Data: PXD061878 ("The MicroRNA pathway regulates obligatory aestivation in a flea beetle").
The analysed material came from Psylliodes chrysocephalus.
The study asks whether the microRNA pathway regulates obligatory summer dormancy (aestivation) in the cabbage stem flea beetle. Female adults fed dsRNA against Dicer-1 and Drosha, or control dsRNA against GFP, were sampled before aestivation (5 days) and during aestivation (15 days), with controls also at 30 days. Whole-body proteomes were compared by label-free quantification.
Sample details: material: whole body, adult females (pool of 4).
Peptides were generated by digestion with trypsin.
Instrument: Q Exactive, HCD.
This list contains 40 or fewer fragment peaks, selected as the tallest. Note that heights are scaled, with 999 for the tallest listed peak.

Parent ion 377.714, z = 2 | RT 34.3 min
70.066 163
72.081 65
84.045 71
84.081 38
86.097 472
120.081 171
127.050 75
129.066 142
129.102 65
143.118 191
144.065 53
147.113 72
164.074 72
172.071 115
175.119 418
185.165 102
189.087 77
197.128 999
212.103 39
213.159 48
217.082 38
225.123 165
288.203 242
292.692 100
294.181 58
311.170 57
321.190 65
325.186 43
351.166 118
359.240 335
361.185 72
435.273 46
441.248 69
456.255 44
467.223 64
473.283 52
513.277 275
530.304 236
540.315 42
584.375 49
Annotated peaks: y1 +R 175.119 | y2 +L 288.203 | y3 +A 359.240 | y4 +N 473.283 | y5 +G 530.304 | b2 +[-17.0265]-QI 225.123 | b5 +GNA 467.223 | y4-NH3 456.255 | y5-NH3 513.277 | a1 84.045 | a2 197.128 | internal GN 172.071 | L/I immonium 86.097
Candidates, best first:
1) [-17.0265]-QIGNALR (confident, 99%)
Formula: C32H55N11O10
Calculated mass: 753.4133 Da
Bonds covered: 5 of 6
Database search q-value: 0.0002
Protein: aldehyde dehydrogenase (NAD(+)) (PSYICH_LOCUS6667, A0A9P0CUI6)
Protein positions: 116-122
Observed mass: 753.413 Da
Residues the ladder does not order: Q1-I2